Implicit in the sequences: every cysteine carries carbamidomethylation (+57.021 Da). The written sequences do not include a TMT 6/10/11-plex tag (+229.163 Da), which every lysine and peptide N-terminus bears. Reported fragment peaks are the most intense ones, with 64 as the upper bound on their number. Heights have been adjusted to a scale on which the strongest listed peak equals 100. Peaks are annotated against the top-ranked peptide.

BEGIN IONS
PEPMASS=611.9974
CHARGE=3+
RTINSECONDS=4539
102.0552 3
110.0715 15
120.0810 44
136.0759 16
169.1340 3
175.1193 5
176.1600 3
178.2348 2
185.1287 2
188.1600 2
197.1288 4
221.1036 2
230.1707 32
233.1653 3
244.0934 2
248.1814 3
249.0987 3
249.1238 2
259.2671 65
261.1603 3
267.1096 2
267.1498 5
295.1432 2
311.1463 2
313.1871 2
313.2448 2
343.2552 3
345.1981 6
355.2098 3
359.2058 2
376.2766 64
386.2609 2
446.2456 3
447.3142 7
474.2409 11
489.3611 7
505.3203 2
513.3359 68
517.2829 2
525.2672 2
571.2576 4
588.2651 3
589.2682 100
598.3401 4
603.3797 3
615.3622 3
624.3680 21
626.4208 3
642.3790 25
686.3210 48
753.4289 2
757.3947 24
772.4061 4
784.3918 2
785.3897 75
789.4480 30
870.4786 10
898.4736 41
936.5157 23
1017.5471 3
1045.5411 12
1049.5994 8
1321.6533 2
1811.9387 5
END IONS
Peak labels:
376.2766 → y1 +K
513.3359 → y2 +H
642.3790 → y3 +E
789.4480 → y4 +F
936.5157 → y5 +F
1049.5994 → y6 +L
345.1981 → b1 +D
474.2409 → b2 +E
589.2682 → b3 +D
686.3210 → b4 +P
785.3897 → b5 +V
898.4736 → b6 +L
1045.5411 → b7 +F
1321.6533 → b9 +FE
624.3680 → y3-H2O
571.2576 → b3-H2O
446.2456 → a2
757.3947 → a5
870.4786 → a6
1017.5471 → a7
169.1340 → int. PV-CO
197.1288 → int. PV
233.1653 → int. LF-CO
249.0987 → int. EH-H2O
261.1603 → int. LF
267.1096 → int. EH
267.1498 → int. FF-CO
295.1432 → int. FF
102.0552 → Imm-E
110.0715 → Imm-H
120.0810 → Imm-F
230.1707 → cleaved tag
Match: DEDPVLFFEHK
Probability correct: 99%
Matched intensity: 81%
Species: Bacillus subtilis
Precursor neutral mass: 1832.970 Da

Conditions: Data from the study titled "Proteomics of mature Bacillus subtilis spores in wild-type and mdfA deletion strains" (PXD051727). Source organism: Bacillus subtilis PY79. Sample conditions: strain: PY79; material: mature spores; extract: high pH reversed-phase peptide fraction; fraction: 2. Digestion enzyme: trypsin. Which instrument? Orbitrap Fusion.